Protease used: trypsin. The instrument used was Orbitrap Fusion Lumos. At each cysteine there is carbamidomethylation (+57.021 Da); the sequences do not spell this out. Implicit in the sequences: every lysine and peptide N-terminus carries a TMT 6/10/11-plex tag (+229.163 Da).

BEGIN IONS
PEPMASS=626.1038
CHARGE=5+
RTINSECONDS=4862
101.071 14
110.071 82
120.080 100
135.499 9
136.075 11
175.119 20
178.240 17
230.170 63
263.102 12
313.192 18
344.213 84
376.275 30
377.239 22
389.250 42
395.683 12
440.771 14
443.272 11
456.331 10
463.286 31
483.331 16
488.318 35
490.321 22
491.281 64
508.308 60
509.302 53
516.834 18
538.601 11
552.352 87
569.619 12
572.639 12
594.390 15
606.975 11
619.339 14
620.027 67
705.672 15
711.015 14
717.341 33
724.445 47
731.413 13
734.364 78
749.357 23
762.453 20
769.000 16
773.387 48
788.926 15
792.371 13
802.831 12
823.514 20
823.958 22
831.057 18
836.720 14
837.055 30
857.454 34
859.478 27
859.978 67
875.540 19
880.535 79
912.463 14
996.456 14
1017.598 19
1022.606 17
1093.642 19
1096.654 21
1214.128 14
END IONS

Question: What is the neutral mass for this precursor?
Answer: Multiplying (m/z − 1.00728) by 5 gives a neutral mass of 3125.483 Da.

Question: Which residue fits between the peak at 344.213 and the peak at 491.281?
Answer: Spacing 147.068 -> phenylalanine (F), residue mass 147.068.

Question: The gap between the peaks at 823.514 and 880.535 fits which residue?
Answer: Delta = 57.021; match: glycine (G) (residue mass 57.021).

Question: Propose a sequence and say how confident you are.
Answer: NFQDFDCQEHDIETTHGVVHVTIR
Confidence: 0.99

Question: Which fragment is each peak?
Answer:
- 101.071: imm(Q)
- 110.071: imm(H)
- 120.080: imm(F)
- 175.119: y1+
- 230.170: cleaved tag
- 263.102: int DF
- 313.192: y5++
- 344.213: b1+
- 389.250: y3+
- 440.771: y8++
- 463.286: a2+
- 488.318: y4+
- 491.281: b2+
- 509.302: y9++
- 619.339: b3+
- 711.015: y18+++
- 717.341: b4-NH3+
- 724.445: y6+
- 731.413: y13++
- 734.364: b4+
- 749.357: y19+++
- 788.926: y14++
- 823.514: y7+
- 836.720: y21+++
- 837.055: y21+++ isotope
- 857.454: y15++
- 880.535: y8+
- 996.456: b6+
- 1017.598: y9+

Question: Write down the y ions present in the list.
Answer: y1, y3, y4, y5, y6, y7, y8, y9, y13, y14, y15, y18, y19 and y21.

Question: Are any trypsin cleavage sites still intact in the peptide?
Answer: Missed sites: 0.